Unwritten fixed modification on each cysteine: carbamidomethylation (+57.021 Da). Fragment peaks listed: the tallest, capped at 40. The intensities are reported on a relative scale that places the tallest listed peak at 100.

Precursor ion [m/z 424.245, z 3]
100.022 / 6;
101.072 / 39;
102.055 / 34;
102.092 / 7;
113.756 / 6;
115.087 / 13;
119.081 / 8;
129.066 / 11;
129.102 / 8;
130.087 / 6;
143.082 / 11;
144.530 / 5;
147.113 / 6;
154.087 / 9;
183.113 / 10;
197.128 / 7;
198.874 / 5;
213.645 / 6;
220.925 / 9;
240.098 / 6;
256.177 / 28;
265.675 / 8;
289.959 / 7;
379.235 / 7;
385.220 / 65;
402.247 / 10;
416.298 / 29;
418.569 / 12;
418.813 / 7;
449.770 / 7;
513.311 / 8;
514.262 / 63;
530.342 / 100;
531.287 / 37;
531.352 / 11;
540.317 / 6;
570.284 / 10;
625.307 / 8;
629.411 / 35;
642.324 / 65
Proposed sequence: RVEEQVNLRK
ID confidence: confident, 99%
PTMs: none | Elemental formula: C53H95N19O17 | Matched intensity: 70% | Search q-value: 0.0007 | Source protein: Spectrin beta chain, erythrocytic (Sptb, P15508) | Neutral mass: 1269.713 Da | Stretches of unproven order: R1-V2, L8-R9
Assigned peaks:
- y1, 147.113
- y3, 416.298
- y4, 530.342
- y4++, 265.675
- y5, 629.411
- y6++, 379.235
- b2, 256.177
- b3, 385.220
- b4, 514.262
- b5, 642.324
- y1-H2O, 129.102
- y1-NH3, 130.087
- y4-NH3, 513.311
- precursor-NH3+++, 418.569
- imm(Q), 101.072
- imm(E), 102.055

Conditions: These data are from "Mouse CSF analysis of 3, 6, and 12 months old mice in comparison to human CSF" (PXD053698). The study covers Homo sapiens and Mus musculus. The sample: material: cerebrospinal fluid. Proteins were subjected to digestion with trypsin. Fragment spectra were generated by HCD and measured on Q Exactive.